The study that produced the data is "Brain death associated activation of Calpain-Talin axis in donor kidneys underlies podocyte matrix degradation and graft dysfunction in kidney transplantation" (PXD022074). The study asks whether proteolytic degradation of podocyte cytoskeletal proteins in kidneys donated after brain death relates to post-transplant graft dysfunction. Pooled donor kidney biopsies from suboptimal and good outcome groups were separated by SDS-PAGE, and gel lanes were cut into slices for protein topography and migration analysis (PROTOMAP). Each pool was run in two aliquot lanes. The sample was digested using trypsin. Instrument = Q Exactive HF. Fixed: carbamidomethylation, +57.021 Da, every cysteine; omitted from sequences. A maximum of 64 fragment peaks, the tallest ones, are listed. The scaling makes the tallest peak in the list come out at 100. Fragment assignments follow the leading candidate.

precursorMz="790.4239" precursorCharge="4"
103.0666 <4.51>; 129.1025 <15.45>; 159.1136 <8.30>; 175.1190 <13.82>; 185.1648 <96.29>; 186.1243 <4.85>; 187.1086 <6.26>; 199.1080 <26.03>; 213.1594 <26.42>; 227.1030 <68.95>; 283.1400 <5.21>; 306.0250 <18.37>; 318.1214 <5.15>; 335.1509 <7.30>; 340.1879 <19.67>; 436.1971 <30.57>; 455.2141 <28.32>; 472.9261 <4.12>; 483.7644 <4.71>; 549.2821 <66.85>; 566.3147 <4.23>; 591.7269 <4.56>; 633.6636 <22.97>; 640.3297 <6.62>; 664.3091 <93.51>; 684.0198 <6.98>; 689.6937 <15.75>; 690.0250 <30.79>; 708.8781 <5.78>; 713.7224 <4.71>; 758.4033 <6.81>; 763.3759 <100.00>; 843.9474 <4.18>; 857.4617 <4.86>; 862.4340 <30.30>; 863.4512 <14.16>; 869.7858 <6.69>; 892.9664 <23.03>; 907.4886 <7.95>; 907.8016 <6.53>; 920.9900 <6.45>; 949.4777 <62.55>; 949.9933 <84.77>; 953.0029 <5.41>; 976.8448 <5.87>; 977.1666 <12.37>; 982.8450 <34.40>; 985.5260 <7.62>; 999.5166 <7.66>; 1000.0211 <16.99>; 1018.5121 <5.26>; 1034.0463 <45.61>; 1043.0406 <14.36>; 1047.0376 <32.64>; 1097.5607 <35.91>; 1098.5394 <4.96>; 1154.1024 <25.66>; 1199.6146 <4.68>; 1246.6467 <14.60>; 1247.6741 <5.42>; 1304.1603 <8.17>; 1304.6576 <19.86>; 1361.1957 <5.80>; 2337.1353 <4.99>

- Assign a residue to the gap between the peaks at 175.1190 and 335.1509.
  A difference of 160.0319 is observed; it matches cysteine (C) with carbamidomethylation, residue mass 160.0306.

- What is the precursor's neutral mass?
  Mass (neutral) 3157.666 Da, computed as (m/z − 1.00728) × 4.

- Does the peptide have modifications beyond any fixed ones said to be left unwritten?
  Yes, it is modified: deamidation on N6.

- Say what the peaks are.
  int. VS-CO 159.1136 | y1 175.1190 | a2 185.1648 | int. GK 186.1243 | int. VS 187.1086 | int. PT 199.1080 | b2 213.1594 | int. PE 227.1030 | y2-NH3 318.1214 | y2 335.1509 | int. IPE 340.1879 | y3 436.1971 | int. PELN[Deamidated] 455.2141 | y4 549.2821 | int. PELN[Deamidated]GK 640.3297 | y5 664.3091 | y6 763.3759 | y15++ 843.9474 | y24+++ 869.7858 | y25+++ 907.4886 | y8 949.4777 | y17++ 953.0029 | y27+++ 982.8450 | y19++ 1047.0376 | y20++ 1097.5607 | y21++ 1154.1024 | y23++ 1246.6467 | y24++ 1304.1603 | y24++ isotope 1304.6576

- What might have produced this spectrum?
  VIPELN[Deamidated]GKLTGMAFRVPTANVSVVDLTCR
Match probability: 85%
Competing matches: VIPELNGKLTGMAFRVPTANVSVVDLTCR as its M+1 isotope (5%)

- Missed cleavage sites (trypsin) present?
  Yes; the enzyme missed 2, after K8 and R15.

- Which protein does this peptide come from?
  Glyceraldehyde-3-phosphate dehydrogenase (GAPDH, P04406), residues 220 to 248.

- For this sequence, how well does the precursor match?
  From the calculated m/z, 790.4230, an error of +1.2 ppm follows.